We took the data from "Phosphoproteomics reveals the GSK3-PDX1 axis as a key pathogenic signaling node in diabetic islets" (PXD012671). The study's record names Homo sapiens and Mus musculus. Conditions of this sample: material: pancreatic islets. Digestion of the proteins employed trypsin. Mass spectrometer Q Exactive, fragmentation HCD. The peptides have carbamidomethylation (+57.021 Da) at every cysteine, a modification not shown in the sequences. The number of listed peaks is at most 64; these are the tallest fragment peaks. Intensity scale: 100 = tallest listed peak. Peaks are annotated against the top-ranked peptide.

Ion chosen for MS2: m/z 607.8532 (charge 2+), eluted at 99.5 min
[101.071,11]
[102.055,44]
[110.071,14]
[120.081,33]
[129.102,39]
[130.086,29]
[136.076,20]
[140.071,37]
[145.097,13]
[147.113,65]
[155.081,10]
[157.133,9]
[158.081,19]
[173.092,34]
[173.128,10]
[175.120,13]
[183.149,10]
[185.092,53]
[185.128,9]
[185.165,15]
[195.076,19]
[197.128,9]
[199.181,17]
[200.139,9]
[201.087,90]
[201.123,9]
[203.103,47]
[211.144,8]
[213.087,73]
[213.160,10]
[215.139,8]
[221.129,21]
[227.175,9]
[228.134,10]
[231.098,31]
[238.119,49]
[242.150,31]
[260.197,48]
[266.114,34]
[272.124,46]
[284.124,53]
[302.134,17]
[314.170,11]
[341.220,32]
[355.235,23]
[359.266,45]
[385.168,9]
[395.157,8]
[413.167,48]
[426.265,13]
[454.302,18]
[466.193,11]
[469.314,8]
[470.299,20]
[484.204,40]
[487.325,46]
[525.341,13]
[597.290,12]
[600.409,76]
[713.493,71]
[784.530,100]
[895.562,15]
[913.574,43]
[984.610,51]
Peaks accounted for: 147.113 y1; 260.197 y2; 359.266 y3; 487.325 y4; 600.409 y5; 713.493 y6; 784.530 y7; 913.574 y8; 984.610 y9; 231.098 b2; 302.134 b3; 129.102 y1-H2O; 130.086 y1-NH3; 469.314 y4-H2O; 470.299 y4-NH3; 895.562 y8-H2O; 213.087 b2-H2O; 284.124 b3-H2O; 413.167 b4-H2O; 484.204 b5-H2O; 597.290 b6-H2O; 102.055 a1; 203.103 a2; 145.097 TA-CO internal; 155.081 TA-H2O internal; 157.133 AL-CO internal; 173.092 TA internal; 185.128 AL internal; 185.165 VL-CO internal; 199.181 LL-CO internal; 200.139 QV-CO internal; 201.087 AE internal; 213.160 VL internal; 227.175 LL internal; 228.134 QV internal; 242.150 LQ internal; 272.124 AEA internal; 314.170 EAL internal; 341.220 LQV internal; 355.235 LLQ internal; 454.302 LLQV internal; 101.071 Q immonium
Candidate sequences:
* ETAEALLQVLK (99%)
Cleavages seen: 9 of 10; From protein: Methylenetetrahydrofolate reductase (NADPH) (MTHFR, P42898); Protein's organism: Homo sapiens; Precursor neutral mass: 1213.692 Da